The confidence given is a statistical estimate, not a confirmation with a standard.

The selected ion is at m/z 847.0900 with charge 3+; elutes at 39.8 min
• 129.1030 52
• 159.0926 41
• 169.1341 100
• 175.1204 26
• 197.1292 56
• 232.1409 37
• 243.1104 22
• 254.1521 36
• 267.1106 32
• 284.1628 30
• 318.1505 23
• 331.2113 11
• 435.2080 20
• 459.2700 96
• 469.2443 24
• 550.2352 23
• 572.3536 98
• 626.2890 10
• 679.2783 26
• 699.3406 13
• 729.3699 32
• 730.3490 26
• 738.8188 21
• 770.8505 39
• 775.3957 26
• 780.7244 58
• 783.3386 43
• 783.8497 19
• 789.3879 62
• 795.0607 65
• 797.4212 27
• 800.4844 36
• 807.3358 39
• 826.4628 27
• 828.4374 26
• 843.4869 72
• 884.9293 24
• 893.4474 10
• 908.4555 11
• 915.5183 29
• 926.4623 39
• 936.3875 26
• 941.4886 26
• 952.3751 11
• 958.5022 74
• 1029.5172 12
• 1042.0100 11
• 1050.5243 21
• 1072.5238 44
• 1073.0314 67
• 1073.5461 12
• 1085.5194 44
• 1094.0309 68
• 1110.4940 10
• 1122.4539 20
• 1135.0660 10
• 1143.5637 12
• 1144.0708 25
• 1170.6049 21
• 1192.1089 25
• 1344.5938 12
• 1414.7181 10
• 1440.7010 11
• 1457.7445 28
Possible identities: {"GVPVSGQEAKEPESWDGGR[Deamidated]LGAVGR": 0.99}
Modified residues: citrullination on R19 | Molecular formula: C108H171N33O38 | Share of listed intensity explained: 57% | Order taken from the database: G1-V2, G6-E8, A9-E11, P12-W15, G17-R19, G21-A22
Assignments: 175.1204 is y1 | 232.1409 is y2 | 331.2113 is y3 | 459.2700 is y5 | 572.3536 is y6 | 843.4869 is y9 | 958.5022 is y10 | 1457.7445 is y14 | 729.3699 is y14^2 | 893.4474 is y17^2 | 1050.5243 is y20^2 | 1094.0309 is y21^2 | 1143.5637 is y22^2 | 1192.1089 is y23^2 | 795.0607 is y23^3 | 254.1521 is b3 | 826.4628 is y9-NH3 | 941.4886 is y10-NH3 | 1440.7010 is y14-NH3 | 884.9293 is y17-NH3^2 | 1042.0100 is y20-NH3^2 | 1085.5194 is y21-NH3^2 | 1135.0660 is y22-NH3^2 | 129.1030 is a2 | 169.1341 is int VP-CO | 197.1292 is int VP | 284.1628 is int PVS | 469.2443 is int PVSGQ | 159.0926 is imm. W | 1144.0708 is y22^2 M+1

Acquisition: The sample analysed here came from Homo sapiens. Cleaved with trypsin. Fragmentation by HCD.